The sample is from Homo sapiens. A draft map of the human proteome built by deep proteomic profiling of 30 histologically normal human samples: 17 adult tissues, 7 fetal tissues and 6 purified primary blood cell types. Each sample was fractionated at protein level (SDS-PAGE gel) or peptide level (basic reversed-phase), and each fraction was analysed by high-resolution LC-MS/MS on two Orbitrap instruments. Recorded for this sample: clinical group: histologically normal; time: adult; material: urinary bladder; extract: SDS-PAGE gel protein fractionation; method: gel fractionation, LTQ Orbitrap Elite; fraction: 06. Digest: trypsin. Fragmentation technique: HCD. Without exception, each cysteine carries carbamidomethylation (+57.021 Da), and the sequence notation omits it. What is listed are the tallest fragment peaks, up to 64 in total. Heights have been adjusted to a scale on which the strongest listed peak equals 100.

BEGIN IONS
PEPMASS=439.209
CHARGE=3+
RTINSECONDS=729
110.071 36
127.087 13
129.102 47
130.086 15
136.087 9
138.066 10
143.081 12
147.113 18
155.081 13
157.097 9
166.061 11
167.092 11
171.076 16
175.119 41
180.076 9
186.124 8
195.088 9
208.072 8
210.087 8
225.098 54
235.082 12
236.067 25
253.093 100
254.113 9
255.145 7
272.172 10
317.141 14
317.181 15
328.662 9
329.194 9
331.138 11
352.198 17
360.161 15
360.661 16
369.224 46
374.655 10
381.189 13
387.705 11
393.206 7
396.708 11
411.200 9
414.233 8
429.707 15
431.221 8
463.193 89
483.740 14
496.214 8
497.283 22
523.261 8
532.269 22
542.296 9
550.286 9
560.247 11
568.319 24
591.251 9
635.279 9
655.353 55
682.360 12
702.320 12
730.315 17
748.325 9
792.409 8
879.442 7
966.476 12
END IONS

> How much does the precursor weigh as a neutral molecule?
Neutral mass: 1314.605 Da; formula: (m/z − 1.00728) × 3.

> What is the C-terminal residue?
R = arginine.

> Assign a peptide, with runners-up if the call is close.
DHPSSHSAQPPR
Assignment confidence: 99%

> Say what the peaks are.
110.071	imm. H
175.119	y1
210.087	b4-18(2+)
225.098	a2
235.082	b2-18
253.093	b2
255.145	y2-17
272.172	y2
331.138	b6(2+)
352.198	y3-17
369.224	y3
374.655	b7(2+)
387.705	y7-18(2+)
396.708	y7(2+)
431.221	y8-18(2+)
483.740	y9(2+)
496.214	internal PSSHS
497.283	y4
523.261	y10-18(2+)
532.269	y10(2+)
568.319	y5
655.353	y6
792.409	y7
879.442	y8
966.476	y9

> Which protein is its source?
Transforming acidic coiled-coil-containing protein 2 (TACC2, O95359), residues 626 to 637.

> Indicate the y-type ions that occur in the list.
y1, y2, y3, y4, y5, y6, y7, y8, y9 and y10.

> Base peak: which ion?
Identity of m/z 253.093: b2 - the first 2 residues (DH), charge 1+.

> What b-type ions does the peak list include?
b2, b6 and b7.